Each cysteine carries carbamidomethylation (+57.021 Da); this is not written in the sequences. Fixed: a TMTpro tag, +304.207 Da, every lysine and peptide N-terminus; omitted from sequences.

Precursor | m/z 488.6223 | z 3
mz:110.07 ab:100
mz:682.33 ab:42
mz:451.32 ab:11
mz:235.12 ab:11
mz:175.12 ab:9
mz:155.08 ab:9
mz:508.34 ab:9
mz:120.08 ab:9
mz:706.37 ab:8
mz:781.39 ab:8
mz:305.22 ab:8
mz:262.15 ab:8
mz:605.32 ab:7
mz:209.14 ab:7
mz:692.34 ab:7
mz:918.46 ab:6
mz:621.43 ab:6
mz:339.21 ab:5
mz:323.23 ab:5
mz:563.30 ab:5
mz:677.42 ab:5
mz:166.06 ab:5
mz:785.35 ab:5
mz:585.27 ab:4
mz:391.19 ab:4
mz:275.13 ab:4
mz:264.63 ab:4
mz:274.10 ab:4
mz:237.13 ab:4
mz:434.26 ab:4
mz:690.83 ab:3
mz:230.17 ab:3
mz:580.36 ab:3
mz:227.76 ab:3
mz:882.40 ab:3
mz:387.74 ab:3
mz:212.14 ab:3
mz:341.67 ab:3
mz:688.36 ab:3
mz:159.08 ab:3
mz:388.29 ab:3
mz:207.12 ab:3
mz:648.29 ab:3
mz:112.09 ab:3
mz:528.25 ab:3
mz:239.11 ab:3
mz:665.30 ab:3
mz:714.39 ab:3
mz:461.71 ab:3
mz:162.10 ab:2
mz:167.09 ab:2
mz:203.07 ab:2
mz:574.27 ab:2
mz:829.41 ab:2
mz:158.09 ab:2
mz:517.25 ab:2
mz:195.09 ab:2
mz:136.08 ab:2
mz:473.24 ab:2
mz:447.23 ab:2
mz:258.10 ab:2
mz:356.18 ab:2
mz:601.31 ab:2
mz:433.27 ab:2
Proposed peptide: AGGDTHLGK, 0.98
Modified residues: only the fixed ones
Error: +4.2 ppm
Bond coverage: 6 of 8
Source protein: TBC1 domain family member 9B (TBC1D9B, Q66K14)
Species: Homo sapiens
Observed mass: 1462.845 Da
Order not fixed by the main ion series: A1-G2, G3-D4
Ion assignments:
- imm H, 110.07
- internal-GDT, 274.10
- intact tag, 305.22
- b2, 433.27
- y1, 451.32
- y2, 508.34
- b4, 605.32
- y3, 621.43
- b5-H2O, 688.36
- b5, 706.37

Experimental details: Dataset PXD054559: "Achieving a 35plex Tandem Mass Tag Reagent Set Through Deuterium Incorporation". Sample origin: Homo sapiens. Conditions of this sample: material: cells. Digestion: trypsin. The fragmentation method was HCD.